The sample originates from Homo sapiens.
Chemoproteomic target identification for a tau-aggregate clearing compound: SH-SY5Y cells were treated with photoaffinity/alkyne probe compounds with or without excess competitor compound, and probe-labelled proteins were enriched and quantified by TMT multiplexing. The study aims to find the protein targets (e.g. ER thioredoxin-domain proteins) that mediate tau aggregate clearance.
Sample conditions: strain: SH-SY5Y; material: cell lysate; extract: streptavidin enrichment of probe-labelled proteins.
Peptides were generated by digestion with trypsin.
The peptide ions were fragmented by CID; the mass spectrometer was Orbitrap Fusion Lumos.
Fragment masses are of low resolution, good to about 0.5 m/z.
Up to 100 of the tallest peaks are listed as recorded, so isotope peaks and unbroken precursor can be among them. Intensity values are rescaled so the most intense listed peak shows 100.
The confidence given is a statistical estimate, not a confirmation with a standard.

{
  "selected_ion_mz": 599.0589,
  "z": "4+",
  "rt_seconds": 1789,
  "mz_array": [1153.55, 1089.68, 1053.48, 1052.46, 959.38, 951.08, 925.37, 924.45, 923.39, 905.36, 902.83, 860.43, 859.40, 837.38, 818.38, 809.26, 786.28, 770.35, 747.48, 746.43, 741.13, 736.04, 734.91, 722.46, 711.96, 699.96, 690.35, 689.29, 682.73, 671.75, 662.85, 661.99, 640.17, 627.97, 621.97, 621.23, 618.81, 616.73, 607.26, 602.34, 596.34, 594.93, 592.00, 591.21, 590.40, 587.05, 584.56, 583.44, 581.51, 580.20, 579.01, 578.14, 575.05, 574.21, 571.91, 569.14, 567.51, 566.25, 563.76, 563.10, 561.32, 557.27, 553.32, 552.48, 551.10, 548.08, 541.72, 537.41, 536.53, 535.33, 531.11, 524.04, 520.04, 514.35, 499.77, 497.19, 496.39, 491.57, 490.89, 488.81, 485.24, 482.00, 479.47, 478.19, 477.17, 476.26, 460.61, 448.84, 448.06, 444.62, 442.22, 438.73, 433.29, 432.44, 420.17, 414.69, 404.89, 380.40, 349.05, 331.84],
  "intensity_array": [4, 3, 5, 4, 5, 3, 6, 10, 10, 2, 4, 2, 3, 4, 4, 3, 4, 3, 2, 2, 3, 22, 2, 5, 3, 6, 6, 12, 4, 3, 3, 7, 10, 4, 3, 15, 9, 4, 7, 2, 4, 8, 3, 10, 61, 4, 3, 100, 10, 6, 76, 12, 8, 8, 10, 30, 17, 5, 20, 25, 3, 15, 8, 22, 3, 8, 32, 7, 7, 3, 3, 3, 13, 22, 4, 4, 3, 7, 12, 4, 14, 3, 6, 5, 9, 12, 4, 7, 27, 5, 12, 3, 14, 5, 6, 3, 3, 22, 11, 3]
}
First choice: (+229.16)-GK(+229.16)DESQHTESM(+15.99)VLQSSR
P(correct): 99%
Modified residues: a TMT 6/10/11-plex tag on the N-terminus, a TMT 6/10/11-plex tag on K2 and oxidation on M11; Formula: C92[13C]8H167N27[15N]2O36S; Explained intensity: 26%; Backbone bonds with an ion: 9 of 16; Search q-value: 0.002; From protein: mRNA export factor GLE1 (GLE1, Q53GS7); Location: 108-124; Protein's organism: Homo sapiens; Stretches of unproven order: G1-D3, E4-Q6, L13-Q14, S15-R17
Peak labels:
349.05	y3
380.40	b3^2+
448.06	b8^3+
520.04	b10^3+
552.48	b6^2+
569.14	b11^3+
590.40	y5
591.21	y5 M+1
689.29	y6
690.35	y6 M+1
736.04	b9^2+
923.39	y8
1052.46	y9
1153.55	y10